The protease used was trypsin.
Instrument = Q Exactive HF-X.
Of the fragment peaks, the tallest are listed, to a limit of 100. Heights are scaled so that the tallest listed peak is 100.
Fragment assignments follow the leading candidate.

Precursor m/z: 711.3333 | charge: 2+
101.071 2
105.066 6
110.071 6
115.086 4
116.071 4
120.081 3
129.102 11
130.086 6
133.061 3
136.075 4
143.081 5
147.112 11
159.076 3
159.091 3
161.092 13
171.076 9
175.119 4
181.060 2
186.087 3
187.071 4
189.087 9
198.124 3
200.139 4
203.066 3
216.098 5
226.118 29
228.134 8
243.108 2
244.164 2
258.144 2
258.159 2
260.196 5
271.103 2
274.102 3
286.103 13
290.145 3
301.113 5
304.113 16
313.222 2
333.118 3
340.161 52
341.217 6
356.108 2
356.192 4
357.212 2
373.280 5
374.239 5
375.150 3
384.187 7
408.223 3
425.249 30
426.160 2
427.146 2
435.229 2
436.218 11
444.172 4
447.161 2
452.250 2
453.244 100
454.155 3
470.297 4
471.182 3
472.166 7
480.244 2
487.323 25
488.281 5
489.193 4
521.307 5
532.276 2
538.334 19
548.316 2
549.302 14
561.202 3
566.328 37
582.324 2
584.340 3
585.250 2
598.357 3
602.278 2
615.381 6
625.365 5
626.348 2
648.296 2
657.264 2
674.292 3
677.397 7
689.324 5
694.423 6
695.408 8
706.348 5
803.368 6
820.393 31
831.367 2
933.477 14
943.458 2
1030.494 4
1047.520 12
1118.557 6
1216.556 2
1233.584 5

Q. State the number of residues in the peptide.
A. 13 residues in total.

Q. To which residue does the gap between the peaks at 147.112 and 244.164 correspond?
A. Measured gap 97.052 versus residue mass 97.053: a match to proline (P).

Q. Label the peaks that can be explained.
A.
147.112 y1
244.164 y2
820.393 y7
1047.520 y9
1118.557 y10
203.066 b2
304.113 b3
375.150 b4
689.324 b7
129.102 y1-H2O
130.086 y1-NH3
1030.494 y9-NH3
286.103 b3-H2O
159.091 W immonium

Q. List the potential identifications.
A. SDTARASDWSTPK
Assignment confidence: 98%

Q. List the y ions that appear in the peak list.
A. y1, y2, y7, y9 and y10.

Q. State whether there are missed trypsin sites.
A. Yes; the enzyme missed 1, after R5.

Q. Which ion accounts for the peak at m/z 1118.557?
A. mz=1118.557; ion=y10; description=the last 10 residues (ARASDWSTPK), charge 1+